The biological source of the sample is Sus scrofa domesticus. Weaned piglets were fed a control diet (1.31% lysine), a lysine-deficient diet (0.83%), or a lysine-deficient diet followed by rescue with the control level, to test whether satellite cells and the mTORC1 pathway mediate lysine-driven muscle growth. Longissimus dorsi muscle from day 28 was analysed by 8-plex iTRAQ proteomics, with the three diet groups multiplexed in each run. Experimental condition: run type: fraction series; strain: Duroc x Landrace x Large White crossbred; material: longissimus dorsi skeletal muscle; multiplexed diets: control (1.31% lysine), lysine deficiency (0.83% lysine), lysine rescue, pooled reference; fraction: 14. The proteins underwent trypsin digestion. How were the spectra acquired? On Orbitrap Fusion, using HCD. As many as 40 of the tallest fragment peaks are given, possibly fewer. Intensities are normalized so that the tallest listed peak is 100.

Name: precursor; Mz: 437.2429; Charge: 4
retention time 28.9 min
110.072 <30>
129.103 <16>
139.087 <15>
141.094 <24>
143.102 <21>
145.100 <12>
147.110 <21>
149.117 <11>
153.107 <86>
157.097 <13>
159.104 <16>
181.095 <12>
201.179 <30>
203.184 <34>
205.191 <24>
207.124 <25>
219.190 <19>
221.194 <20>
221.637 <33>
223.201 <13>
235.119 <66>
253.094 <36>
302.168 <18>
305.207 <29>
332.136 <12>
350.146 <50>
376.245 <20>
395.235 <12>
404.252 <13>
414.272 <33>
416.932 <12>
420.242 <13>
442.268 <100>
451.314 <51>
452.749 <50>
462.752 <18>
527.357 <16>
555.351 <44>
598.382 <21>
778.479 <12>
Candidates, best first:
#1 (+304.21)-HLPHDPM(+15.99)FK(+304.21) | 99%
Chemical formula: C66[13C]14H124N20[15N]2O19S
Calculated mass: 1744.9544 Da
Mass error: -6.8 ppm
Share of listed intensity explained: 42%
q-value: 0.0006
Order taken from the database: P3-H4, P6-M7
Annotated peaks: b1 = 442.268; y1 = 451.314; b5++ = 452.749; PHD internal = 350.146; b2 = 555.351; b1++ = 221.637; a1 = 414.272; immonium H = 110.072; y2 = 598.382; b5+++ = 302.168; a2 = 527.357; b4++ = 395.235